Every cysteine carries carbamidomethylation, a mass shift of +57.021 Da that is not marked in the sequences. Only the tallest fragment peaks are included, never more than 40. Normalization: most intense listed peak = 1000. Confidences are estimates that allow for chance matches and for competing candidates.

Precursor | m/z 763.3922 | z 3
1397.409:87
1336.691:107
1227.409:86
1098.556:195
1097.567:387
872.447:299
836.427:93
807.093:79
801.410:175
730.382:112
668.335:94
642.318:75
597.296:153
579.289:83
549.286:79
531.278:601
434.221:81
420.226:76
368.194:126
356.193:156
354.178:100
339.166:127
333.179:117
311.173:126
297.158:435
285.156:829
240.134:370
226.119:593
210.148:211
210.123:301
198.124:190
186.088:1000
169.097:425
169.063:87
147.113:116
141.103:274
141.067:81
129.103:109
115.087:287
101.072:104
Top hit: ANVAPGAAGTAAPAAPQAAAQPTGEK
Match confidence: 90%
Runners-up: nothing close
Chemical formula: C97H158N30O34
Calculated mass: 2287.1557 Da
Bonds covered: 12 of 25
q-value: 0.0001
Protein match: Membrane protein insertase YidC (yidC, Q0K5C1)
Position in protein: 59-84
Taxon: Cupriavidus necator
Precursor neutral mass: 2287.155 Da
Fragment annotation: 101.072 -> Q immonium, 129.103 -> y1-H2O+, 141.103 -> int(AP-CO), 147.113 -> y1+, 169.063 -> b2-NH3+, 169.097 -> int(AP), 186.088 -> b2+, 198.124 -> int(PQ-CO), 226.119 -> int(PQ), 240.134 -> int(AAP), 285.156 -> b3+, 297.158 -> int(APQ), 311.173 -> int(AAPA), 333.179 -> y3+, 339.166 -> b4-NH3+, 354.178 -> int(PGAAG), 356.193 -> b4+, 368.194 -> int(AAPQ), 434.221 -> y4+, 531.278 -> y5+, 549.286 -> y11++, 642.318 -> y6-NH3+, 730.382 -> y7+, 801.410 -> y8+, 872.447 -> y9+, 1097.567 -> y11+, 1336.691 -> y14+

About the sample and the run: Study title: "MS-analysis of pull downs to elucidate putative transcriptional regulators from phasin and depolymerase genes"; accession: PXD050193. Sampled organism(s): Cupriavidus necator H16. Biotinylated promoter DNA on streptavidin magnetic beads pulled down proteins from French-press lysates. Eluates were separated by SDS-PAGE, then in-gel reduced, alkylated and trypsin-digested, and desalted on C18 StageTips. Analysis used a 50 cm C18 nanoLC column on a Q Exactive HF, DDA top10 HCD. Sample conditions: strain: Re2058/pCB113 (derived from H16); material: promoter pull-down eluate from crude protein extract; medium: mineral salts medium with canola oil and urea; treatment: promoter DNA pull-down. Proteolysis was carried out with trypsin. Analysis was carried out on Q Exactive HF. The software merged each recognised isotope cluster into one peak at charge 1.